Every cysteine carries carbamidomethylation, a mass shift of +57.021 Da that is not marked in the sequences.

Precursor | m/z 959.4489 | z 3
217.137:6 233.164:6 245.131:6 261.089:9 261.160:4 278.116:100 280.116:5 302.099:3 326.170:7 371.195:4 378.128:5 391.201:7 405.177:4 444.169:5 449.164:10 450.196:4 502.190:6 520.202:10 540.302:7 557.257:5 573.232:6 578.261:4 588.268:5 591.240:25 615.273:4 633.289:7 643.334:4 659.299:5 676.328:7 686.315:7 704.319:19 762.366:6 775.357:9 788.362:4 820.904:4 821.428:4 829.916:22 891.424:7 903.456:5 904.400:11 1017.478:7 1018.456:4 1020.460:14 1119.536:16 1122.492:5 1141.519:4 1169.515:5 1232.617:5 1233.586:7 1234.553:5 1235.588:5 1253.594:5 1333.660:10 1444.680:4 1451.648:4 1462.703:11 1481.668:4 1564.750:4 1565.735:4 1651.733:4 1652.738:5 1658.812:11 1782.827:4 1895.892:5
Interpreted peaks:
- y2 +MQ, 278.12
- y3 +I, 391.20
- b4, 405.18
- b5 +D, 520.20
- b6 +A, 591.24
- b7 +I, 704.32
- b8 +A, 775.36
- b9 +E, 904.40
- b10 +L, 1017.48
- y2-NH3, 261.09
- b5-H2O, 502.19
- b6-H2O, 573.23
- b7-H2O, 686.32
- b23-H2O++, 1234.55
- a7, 676.33
- internal-IM-CO, 217.14
- internal-IM, 245.13
- internal-DDA, 302.10
- internal-FDD, 378.13
- internal-AFDD, 449.16
Putative IDs: {"AAFDDAIAELDTLSEESYKDSTLIMQ": 0.90}
Mods: none; Chemical formula: C124H194N28O48S; Theoretical neutral mass: 2875.3321 Da; Bond coverage: 9 of 25; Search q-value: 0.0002; Protein's organism: Cricetulus griseus

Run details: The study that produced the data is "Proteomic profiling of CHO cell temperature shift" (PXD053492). The origin of the sample is Cricetulus griseus. Digested with trypsin. MS instrument: Orbitrap Eclipse | fragmentation: HCD.